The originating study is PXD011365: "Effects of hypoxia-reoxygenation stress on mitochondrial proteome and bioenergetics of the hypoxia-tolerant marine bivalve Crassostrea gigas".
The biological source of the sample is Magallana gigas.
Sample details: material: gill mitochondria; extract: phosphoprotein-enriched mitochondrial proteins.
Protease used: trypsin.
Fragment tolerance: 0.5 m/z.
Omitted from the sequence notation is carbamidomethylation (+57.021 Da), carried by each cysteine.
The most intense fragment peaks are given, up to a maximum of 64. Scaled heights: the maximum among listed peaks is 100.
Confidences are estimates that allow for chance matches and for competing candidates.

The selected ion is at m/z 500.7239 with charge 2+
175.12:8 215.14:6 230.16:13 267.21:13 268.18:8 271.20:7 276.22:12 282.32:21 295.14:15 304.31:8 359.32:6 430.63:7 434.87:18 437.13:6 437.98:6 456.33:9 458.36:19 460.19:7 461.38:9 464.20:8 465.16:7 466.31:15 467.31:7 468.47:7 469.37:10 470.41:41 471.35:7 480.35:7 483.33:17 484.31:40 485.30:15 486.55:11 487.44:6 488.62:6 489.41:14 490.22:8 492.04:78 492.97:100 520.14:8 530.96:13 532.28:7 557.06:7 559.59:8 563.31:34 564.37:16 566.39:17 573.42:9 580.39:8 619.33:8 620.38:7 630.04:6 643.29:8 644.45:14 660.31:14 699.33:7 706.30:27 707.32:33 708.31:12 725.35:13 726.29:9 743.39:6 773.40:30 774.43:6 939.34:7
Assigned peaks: 175.12 -> y1; 276.22 -> y2; 520.14 -> y4; 619.33 -> y5; 706.30 -> y6; 295.14 -> b2; 725.35 -> b6; 707.32 -> b6-H2O; 267.21 -> a2; 492.04 -> p-H2O(2+); 708.31 -> b6-H2O isotope
Candidate: MYSVEDTR
Assignment confidence: 99%
Molecular formula: C41H65N11O16S | Intensity explained: 24% | Bond coverage: 5 of 7 | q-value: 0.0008 | Measured neutral mass: 999.433 Da | Residues whose order the peaks leave open: M1-Y2, E5-D6